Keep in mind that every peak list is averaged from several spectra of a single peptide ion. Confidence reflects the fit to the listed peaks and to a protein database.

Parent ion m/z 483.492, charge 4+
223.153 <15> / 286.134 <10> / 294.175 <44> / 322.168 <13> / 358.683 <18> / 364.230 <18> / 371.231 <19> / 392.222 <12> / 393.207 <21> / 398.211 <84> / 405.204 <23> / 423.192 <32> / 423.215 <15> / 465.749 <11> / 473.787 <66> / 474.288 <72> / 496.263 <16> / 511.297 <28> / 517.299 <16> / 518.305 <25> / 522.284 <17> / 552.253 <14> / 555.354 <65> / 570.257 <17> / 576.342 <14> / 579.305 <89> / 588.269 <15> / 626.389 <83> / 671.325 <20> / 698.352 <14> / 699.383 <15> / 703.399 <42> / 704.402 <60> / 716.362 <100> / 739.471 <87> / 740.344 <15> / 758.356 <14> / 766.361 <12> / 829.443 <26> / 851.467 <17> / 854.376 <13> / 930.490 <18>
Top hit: FLHIC[Carbamidomethyl]SNETIHGVEFK
Conf.: 0.99
Monoisotopic mass: 1929.9407 Da; Matched intensity: 46%; Order not shown by the fragments: F1-H3, N7-E8, F15-K16
Peak labels: internal GVE (286.134) | y_2 (294.175) | y_6++ (358.683) | internal LHI (364.230) | b_3 (398.211) | y_3-H2O (405.204) | internal HGVE (423.192) | y_3 (423.215) | y_8++ (465.749) | b_4 (511.297) | y_4 (522.284) | y_5 (579.305) | b_5 (671.325) | y_6-H2O (698.352) | y_6 (716.362) | b_6-H2O (740.344) | b_6 (758.356) | y_7 (829.443) | b_7-H2O (854.376) | y_8 (930.490)

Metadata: Origin (species): Zea mays. Acquired with CID fragmentation.